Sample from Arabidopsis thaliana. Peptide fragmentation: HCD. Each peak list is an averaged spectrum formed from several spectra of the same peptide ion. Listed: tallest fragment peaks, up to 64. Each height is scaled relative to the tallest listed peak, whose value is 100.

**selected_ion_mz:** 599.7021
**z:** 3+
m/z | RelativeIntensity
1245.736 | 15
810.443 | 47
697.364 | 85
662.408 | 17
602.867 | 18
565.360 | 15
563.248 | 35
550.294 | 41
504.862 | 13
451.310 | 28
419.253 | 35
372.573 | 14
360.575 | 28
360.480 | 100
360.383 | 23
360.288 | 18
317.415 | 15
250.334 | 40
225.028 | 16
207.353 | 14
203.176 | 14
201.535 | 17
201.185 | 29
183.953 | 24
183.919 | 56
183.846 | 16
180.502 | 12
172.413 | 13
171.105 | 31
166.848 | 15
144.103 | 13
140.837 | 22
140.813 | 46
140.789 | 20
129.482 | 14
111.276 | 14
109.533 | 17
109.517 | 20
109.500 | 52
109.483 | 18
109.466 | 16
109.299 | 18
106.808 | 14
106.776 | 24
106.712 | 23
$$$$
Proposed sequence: (+304.21)-NMFIILVPNK(+304.21)
How sure: 99%
Alternatives: none
PTMs: an iTRAQ 8-plex tag on the N-terminus and an iTRAQ 8-plex tag on K10 | Theoretical neutral mass: 1796.0844 Da | Cleavages seen: 7 of 9 | Species: Arabidopsis thaliana | Stretches of unproven order: I5-V7
Ion assignments:
* 419.253 = b1
* 451.310 = y1
* 550.294 = b2
* 565.360 = y2
* 662.408 = y3
* 697.364 = b3
* 810.443 = b4